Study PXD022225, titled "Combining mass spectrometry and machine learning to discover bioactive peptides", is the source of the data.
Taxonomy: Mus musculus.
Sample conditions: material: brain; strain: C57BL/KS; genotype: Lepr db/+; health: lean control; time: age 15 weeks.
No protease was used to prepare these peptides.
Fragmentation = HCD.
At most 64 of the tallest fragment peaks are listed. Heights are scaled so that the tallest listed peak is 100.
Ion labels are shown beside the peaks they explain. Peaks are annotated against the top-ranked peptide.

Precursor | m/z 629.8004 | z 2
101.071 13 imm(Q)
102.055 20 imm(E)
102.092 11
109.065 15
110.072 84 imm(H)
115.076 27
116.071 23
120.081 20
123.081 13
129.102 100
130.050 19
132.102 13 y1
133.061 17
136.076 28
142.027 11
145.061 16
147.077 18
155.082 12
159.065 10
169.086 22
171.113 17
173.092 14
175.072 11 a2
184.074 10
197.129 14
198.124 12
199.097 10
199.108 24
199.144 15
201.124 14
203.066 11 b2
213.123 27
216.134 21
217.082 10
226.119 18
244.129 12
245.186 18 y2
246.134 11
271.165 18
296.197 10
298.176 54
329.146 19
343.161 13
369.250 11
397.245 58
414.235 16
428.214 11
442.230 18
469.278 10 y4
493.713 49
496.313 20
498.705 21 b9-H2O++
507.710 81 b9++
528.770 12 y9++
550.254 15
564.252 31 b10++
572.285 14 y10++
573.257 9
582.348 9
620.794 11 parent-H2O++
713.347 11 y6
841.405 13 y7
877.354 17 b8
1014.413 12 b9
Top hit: DSSKQDESHLL
Posterior probability: 0.99
Mods: none
Calculated monoisotopic mass: 1257.5837 Da
Error: +2.0 ppm
Matched intensity: 30%
Source protein: Proenkephalin-A (Penk, P22005)
Organism: Mus musculus
Order taken from the database: S3-K4, D6-E7